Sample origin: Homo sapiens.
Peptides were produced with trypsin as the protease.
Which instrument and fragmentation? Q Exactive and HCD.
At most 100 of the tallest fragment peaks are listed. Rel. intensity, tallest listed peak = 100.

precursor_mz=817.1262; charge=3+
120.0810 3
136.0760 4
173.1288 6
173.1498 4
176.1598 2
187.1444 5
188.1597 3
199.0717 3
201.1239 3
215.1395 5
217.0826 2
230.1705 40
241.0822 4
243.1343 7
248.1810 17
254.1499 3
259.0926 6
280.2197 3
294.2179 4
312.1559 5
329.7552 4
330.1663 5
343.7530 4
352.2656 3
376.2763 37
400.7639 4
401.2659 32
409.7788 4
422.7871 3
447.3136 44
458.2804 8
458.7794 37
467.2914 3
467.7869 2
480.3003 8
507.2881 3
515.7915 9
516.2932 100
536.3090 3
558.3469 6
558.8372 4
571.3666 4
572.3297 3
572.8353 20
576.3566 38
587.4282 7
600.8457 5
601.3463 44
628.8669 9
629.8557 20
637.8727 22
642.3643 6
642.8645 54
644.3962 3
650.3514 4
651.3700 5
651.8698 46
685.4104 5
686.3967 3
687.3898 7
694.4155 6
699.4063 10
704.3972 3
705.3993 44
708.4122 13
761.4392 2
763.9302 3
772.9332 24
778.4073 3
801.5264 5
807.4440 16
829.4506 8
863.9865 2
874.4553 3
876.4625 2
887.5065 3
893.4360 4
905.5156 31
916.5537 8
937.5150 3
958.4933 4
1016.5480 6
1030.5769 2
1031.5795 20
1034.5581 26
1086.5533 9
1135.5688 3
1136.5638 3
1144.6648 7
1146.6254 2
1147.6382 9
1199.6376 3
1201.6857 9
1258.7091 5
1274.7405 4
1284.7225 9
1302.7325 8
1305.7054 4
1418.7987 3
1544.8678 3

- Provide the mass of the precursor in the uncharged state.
  First m/z − 1.00728, then × 3: 2448.357 Da.

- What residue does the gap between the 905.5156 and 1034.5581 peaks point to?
  The gap is 129.0425, which matches glutamate (E), residue mass 129.0426.

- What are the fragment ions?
  376.2763	y1 +K[+229.1629]
447.3136	y2 +A
576.3566	y3 +E
705.3993	y4 +E
905.5156	y6 +SL
1034.5581	y7 +E
1147.6382	y8 +I
1305.7054	y10 +GT
1418.7987	y11 +L
587.4282	b1 +[+229.1629]-K[+229.1629]
294.2179	b1++
343.7530	b2++ +V
801.5264	b3 +D
401.2659	b3++
916.5537	b4 +D
458.7794	b4++
1031.5795	b5 +D
516.2932	b5++
1144.6648	b6 +L
572.8353	b6++
1201.6857	b7 +G
601.3463	b7++
1302.7325	b8 +T
651.8698	b8++
708.4122	b9++ +I
1544.8678	b10 +E
772.9332	b10++
937.5150	b13++ +SLE
558.3469	y3-H2O
687.3898	y4-H2O
887.5065	y6-H2O
1016.5480	y7-H2O
507.2881	b5-H2O++
1284.7225	b8-H2O
642.8645	b8-H2O++
699.4063	b9-H2O++
763.9302	b10-H2O++
807.4440	b11-H2O++
863.9865	b12-H2O++
1274.7405	a8
173.1288	internal SL-CO
187.1444	internal TI-CO
199.0717	internal ES-H2O
201.1239	internal SL
215.1395	internal TI
217.0826	internal ES
241.0822	internal EE-H2O
243.1343	internal IE
259.0926	internal EE
312.1559	internal IES-H2O
330.1663	internal IES
230.1705	intact tag

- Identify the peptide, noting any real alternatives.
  {"[+229.1629]-K[+229.1629]VDDDLGTIESLEEAK[+229.1629]": "very high"}

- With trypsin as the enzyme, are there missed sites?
  Yes: after K1 (1 in all).

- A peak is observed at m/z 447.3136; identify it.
  m/z 447.3136 represents y2, namely the last 2 residues (AK), charge 1+.

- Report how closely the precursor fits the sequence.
  The m/z should be 817.1262 in theory, so the error is 0.0 ppm.